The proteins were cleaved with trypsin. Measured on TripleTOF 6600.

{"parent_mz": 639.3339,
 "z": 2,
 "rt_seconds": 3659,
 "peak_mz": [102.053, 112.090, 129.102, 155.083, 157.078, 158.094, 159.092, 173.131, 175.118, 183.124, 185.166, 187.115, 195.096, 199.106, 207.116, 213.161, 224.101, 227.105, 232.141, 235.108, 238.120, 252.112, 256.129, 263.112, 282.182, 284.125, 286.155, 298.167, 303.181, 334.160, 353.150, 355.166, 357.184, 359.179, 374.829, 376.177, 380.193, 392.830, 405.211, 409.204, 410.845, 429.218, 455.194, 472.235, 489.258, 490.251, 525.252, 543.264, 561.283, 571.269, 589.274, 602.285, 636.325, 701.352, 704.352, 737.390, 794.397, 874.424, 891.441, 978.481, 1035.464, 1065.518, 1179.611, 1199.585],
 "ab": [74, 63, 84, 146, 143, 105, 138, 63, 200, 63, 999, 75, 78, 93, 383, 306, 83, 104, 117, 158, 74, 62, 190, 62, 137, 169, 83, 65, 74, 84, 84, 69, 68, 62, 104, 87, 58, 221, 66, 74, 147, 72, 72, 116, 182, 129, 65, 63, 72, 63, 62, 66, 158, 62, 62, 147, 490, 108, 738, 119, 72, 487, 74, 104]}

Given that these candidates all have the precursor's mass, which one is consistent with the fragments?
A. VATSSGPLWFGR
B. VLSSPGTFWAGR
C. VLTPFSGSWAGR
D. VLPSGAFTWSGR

B. Count the b and y ions that match: 2 for A, 10 for B, 6 for C and 4 for D.

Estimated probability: 0.99
Assignments: 185.17 a2, 891.44 y8, 794.40 y7, 1065.52 y10, 213.16 b2, 175.12 y1, 256.13 internal-PGT, 489.26 y4, 636.33 y5, 155.08 internal-PG, 159.09 immonium W, 282.18 b3-H2O, 978.48 y9, 232.14 y2, 472.24 y4-NH3, 874.42 y8-NH3, 158.09 y1-NH3, 286.16 y3-NH3, 238.12 internal-PGT-H2O, 303.18 y3, 589.27 internal-PGTFW